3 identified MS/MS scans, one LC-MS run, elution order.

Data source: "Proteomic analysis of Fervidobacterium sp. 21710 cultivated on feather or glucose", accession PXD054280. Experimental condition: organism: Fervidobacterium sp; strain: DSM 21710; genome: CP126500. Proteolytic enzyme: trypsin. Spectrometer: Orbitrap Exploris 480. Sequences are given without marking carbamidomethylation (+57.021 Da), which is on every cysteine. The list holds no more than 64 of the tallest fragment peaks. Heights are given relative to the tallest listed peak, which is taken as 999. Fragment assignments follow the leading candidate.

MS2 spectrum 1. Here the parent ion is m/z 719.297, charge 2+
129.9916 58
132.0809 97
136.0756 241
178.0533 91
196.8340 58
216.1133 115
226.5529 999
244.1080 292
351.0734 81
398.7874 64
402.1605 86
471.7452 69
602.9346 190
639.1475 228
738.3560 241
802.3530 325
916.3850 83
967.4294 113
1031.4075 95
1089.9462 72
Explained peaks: y4 (402.1605), y7 +PM[+15.9949]R (802.3530), y8 +N (916.3850), y9 +D (1031.4075), b2 +GW (244.1080), a2 (216.1133), Y immonium (136.0756)
Ranking:
  GWYDNPM[+15.9949]RPGND, high, 90%
Elemental formula: C61H84N18O21S
Order not fixed by the main ion series: G1-W2, P6-R8, P9-D12

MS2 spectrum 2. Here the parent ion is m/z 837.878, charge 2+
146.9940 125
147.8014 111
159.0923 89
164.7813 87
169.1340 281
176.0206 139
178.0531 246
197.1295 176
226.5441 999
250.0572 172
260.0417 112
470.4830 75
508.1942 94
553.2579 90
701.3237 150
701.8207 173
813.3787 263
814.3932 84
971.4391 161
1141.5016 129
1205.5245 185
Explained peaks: y4 (553.2579), y6 +PY (813.3787), y8 +AS (971.4391), y10 +SM[+15.9949] (1205.5245), y12++ +PV (701.3237), W immonium (159.0923), y12++ isotope (701.8207)
Ranking:
  WSPVSM[+15.9949]ASPYYNEK, high, 90%
Elemental formula: C76H107N17O24S
Order not fixed by the main ion series: W1-S2, P3-V4, S5-M6, A7-S8, P9-Y10, Y11-K14

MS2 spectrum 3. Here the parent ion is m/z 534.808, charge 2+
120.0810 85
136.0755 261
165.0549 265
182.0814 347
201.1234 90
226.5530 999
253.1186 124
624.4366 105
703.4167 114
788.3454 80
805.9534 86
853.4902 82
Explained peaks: y1 +Y (182.0814), y2 +A (253.1186), b6 (703.4167), F immonium (120.0810), Y immonium (136.0755)
Ranking:
  KFNITVLAY, high, 90%
Elemental formula: C52H81N11O13
Order not fixed by the main ion series: K1-V6